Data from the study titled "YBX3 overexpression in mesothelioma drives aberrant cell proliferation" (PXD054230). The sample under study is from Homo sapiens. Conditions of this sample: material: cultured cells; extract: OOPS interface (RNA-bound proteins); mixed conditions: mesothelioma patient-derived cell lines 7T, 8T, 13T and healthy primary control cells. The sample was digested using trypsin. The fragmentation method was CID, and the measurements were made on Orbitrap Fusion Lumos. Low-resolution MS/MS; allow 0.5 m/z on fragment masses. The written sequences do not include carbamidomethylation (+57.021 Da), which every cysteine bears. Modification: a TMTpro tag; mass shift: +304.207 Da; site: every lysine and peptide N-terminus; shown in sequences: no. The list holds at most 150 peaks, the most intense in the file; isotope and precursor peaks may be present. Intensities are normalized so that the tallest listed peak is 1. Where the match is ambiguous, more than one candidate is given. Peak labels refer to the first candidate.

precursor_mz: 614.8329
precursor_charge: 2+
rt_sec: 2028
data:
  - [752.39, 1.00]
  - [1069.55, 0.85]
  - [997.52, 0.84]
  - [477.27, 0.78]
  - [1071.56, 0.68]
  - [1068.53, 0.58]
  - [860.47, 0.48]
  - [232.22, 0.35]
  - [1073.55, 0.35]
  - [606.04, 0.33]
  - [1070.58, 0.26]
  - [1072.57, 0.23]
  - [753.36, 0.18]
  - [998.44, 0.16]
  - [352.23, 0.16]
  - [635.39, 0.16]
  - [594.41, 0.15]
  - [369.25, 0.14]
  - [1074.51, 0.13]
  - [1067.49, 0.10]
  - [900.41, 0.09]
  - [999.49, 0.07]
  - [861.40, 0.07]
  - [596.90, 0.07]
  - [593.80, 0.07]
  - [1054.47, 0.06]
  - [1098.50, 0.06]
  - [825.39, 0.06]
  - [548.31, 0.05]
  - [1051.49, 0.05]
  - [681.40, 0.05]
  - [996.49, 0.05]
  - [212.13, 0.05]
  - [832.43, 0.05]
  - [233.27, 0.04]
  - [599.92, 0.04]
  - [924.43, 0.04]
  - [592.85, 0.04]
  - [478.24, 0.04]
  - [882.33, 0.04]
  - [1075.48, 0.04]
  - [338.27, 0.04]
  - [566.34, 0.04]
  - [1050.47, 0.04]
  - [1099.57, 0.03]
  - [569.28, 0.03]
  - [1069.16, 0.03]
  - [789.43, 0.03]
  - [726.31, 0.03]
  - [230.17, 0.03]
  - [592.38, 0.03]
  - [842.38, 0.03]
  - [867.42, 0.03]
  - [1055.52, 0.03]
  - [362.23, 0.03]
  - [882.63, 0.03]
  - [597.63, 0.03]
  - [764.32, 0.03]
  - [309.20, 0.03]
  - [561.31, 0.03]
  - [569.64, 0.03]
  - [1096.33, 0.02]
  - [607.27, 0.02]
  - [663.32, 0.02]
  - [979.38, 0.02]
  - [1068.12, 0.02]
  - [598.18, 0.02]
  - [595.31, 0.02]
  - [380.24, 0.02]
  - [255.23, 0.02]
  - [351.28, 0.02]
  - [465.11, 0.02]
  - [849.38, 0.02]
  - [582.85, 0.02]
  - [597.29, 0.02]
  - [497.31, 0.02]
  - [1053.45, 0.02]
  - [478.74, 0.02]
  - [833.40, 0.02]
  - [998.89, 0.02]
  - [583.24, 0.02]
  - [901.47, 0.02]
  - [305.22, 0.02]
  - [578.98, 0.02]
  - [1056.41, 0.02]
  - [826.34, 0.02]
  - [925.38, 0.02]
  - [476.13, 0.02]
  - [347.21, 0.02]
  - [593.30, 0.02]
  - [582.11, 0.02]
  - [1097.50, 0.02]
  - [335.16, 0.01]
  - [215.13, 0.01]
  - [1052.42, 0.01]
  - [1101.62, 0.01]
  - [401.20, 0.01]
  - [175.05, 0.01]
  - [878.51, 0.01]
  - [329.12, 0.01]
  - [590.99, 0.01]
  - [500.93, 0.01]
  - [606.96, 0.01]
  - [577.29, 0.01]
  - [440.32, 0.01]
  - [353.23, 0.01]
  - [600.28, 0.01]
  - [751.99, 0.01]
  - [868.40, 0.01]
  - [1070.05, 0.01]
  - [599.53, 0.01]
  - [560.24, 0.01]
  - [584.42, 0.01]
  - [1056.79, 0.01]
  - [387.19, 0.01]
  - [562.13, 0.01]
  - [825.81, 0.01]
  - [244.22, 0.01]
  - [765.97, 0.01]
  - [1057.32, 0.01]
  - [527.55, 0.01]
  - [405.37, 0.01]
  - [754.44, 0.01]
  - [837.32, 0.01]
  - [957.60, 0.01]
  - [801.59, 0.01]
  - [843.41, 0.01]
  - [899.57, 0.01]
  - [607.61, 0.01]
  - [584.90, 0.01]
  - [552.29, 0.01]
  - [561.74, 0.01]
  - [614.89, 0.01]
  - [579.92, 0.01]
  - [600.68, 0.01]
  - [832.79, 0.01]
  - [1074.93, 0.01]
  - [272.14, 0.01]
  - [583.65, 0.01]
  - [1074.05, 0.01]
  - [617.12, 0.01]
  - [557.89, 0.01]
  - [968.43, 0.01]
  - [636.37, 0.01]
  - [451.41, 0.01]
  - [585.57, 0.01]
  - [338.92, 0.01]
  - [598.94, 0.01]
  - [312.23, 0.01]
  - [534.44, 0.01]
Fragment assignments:
369.25 y3 +PPR
594.41 y6 +PGA
681.40 y7 +S
752.39 y8 +A
867.42 y9 +D
362.23 b1 +G
477.27 b2 +D
548.31 b3 +A
635.39 b4 +S
789.43 b6 +PG
860.47 b7 +A
255.23 y2-NH3
351.28 y3-H2O
352.23 y3-NH3
663.32 y7-H2O
849.38 y9-H2O
842.38 b7-H2O
832.43 a7
606.04 precursor-H2O++
353.23 y3-NH3 M+1
478.24 b2 M+1
595.31 y6 M+1
636.37 b4 M+1
753.36 y8 M+1
843.41 b7-H2O M+1
861.40 b7 M+1
868.40 y9 M+1
Top candidate: GDASPGAPPR (0.99)
Modified residues: only the fixed ones | Chemical formula: C46[13C]7H86N14[15N]2O17 | Calculated mass: 1227.6532 Da | Precursor mass error: -1.6 ppm | Share of listed intensity explained: 36% | Backbone bonds with an ion: 6 of 9 | Source protein: Tenascin-X (TNXB, P22105) | Residues: 1667-1676 | Taxon: Homo sapiens | Measured neutral mass: 1227.651 Da | Residues whose order the peaks leave open: P5-G6, P8-R10